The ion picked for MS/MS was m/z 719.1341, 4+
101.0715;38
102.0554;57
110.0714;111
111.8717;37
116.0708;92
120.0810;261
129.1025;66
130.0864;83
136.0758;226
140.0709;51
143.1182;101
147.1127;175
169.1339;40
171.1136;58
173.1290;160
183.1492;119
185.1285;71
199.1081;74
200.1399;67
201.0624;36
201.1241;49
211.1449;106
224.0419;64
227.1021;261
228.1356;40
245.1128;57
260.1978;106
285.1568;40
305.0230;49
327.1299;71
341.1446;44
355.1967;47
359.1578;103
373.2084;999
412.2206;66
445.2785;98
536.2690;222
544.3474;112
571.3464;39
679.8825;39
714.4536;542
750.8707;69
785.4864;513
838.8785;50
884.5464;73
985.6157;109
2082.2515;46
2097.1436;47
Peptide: E[Methyl]TNIPVFHDDQHGTAIVTVAGLVNALK (prob. 40%)
Peak annotations: 101.0715 [imm. Q]; 110.0714 [imm. H]; 116.0708 [a1]; 120.0810 [imm. F]; 129.1025 [y1-H2O]; 130.0864 [y1-NH3]; 143.1182 [internal VA-CO]; 147.1127 [y1]; 171.1136 [internal VA]; 173.1290 [internal VT-CO]; 183.1492 [internal IP-CO]; 185.1285 [internal AI]; 200.1399 [internal NI-CO]; 201.1241 [internal VT]; 211.1449 [internal IP]; 227.1021 [b2-H2O]; 228.1356 [internal NI]; 245.1128 [b2]; 260.1978 [y2]; 285.1568 [internal VNA]; 341.1446 [b3-H2O]; 359.1578 [b3]; 445.2785 [y4]; 544.3474 [y5]; 714.4536 [y7]; 785.4864 [y8]; 838.8785 [b15^2]; 884.5464 [y9]; 985.6157 [y10]

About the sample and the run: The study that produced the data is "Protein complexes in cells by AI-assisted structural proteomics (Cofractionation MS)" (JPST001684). Derived from Bacillus subtilis subsp. subtilis str. 168. Experimental condition: strain: 168. enzyme=trypsin. The data come from Q Exactive.